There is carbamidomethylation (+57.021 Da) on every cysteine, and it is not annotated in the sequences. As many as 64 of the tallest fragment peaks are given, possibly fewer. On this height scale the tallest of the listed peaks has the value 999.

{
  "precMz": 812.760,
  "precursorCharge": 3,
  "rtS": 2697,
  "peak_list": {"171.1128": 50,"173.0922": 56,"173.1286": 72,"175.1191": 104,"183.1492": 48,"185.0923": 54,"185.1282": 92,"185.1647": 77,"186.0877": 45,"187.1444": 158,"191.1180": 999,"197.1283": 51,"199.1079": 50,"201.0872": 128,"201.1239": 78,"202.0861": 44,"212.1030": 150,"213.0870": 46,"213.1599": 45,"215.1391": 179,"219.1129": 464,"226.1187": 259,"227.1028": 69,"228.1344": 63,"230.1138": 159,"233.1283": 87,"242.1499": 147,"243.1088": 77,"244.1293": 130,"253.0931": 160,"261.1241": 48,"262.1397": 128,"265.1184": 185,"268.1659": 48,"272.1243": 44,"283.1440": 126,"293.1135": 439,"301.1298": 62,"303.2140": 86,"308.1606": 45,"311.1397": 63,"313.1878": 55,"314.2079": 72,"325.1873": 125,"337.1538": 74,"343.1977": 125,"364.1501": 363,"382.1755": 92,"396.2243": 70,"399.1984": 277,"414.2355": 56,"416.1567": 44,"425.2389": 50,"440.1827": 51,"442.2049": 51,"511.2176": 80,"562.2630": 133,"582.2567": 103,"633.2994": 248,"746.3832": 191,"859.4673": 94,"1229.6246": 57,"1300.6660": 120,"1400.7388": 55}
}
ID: AFYEAIQTLVANQQIIAYHDK, 99%
Modifications: none; Share of listed intensity explained: 51%; Cleavages seen: 12 of 20; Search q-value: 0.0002; Organism: Vibrio anguillarum; Residues whose order the peaks leave open: A1-F2, I6-V10, N12-Q14, D20-K21
Fragment assignments: 262.1397 is y2, 399.1984 is y3, 562.2630 is y4, 633.2994 is y5, 746.3832 is y6, 859.4673 is y7, 1229.6246 is y10, 1300.6660 is y11, 219.1129 is b2, 382.1755 is b3, 511.2176 is b4, 582.2567 is b5, 244.1293 is y2-H2O, 191.1180 is a2, 313.1878 is internal AIQ, 314.2079 is internal TLV, 325.1873 is internal IQT-H2O, 343.1977 is internal IQT, 364.1501 is internal YEA, 414.2355 is internal AIQT, 416.1567 is internal YHD, 440.1827 is internal FYE, 442.2049 is internal ANQQ

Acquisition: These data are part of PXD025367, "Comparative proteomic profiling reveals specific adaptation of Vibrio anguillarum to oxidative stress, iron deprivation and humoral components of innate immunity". Sample organism: Vibrio anguillarum. Proteolytic enzyme: trypsin. Precursors were fragmented using HCD; instrument: Q Exactive.